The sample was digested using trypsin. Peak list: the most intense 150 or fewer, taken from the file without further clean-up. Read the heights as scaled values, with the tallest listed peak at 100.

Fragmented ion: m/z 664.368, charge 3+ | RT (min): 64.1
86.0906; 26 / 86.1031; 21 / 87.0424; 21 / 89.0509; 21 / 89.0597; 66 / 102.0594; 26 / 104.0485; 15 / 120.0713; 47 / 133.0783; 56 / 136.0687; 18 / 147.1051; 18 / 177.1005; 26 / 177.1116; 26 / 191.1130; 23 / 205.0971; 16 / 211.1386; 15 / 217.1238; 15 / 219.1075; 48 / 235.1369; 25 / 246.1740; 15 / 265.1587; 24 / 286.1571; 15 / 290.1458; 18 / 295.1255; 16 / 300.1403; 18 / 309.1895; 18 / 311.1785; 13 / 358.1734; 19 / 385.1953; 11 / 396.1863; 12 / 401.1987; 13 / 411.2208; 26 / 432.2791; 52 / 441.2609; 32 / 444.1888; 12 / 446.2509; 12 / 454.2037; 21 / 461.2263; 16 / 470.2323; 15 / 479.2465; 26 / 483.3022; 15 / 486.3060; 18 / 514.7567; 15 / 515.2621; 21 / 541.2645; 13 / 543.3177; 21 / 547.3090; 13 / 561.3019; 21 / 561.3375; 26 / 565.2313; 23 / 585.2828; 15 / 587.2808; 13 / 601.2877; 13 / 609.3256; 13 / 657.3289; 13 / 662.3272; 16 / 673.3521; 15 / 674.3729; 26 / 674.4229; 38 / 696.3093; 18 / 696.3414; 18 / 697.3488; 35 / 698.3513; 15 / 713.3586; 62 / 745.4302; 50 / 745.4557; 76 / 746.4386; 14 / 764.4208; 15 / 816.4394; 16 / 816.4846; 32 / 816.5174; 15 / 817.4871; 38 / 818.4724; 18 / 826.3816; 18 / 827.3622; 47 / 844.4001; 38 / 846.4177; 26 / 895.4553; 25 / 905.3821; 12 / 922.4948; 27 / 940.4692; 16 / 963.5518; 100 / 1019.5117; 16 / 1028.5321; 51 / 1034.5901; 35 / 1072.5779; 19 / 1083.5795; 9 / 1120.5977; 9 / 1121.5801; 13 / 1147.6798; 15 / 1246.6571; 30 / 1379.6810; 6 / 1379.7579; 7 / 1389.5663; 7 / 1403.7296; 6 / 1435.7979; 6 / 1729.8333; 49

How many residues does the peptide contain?
Number of residues: 19.

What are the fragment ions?
m/z 246.1740: y2+
m/z 290.1458: internal AFA
m/z 358.1734: internal NATA
m/z 401.1987: internal ALES
m/z 432.2791: y4+
m/z 470.2323: b4+
m/z 541.2645: b5+
m/z 543.3177: y5-H2O+
m/z 561.3375: y5+
m/z 674.4229: y6+
m/z 696.3414: b7-NH3+
m/z 713.3586: b7+
m/z 745.4557: y7+
m/z 816.4846: y8+
m/z 818.4724: y16++
m/z 826.3816: b8-H2O+
m/z 827.3622: b8-NH3+
m/z 844.4001: b8+
m/z 940.4692: b9-NH3+
m/z 963.5518: y9+
m/z 1028.5321: b10+
m/z 1034.5901: y10+
m/z 1147.6798: y11+
m/z 1246.6571: b12+

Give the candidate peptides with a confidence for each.
LQNNATAMLAFAALESVVK
Match confidence: 90%
Not ruled out: nothing close

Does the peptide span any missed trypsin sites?
Missed cleavages: none.

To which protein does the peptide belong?
Cag pathogenicity island translocation protein CagW (cagW, A0A7K1P0L2, Helicobacter pylori), residues 205 to 223 (not unique: other genes encoding it, 2).

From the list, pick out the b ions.
b4, b5, b7, b8, b10 and b12.

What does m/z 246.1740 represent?
m/z 246.1740 is assigned as y2+, that is, the last 2 residues (VK), charge 1+.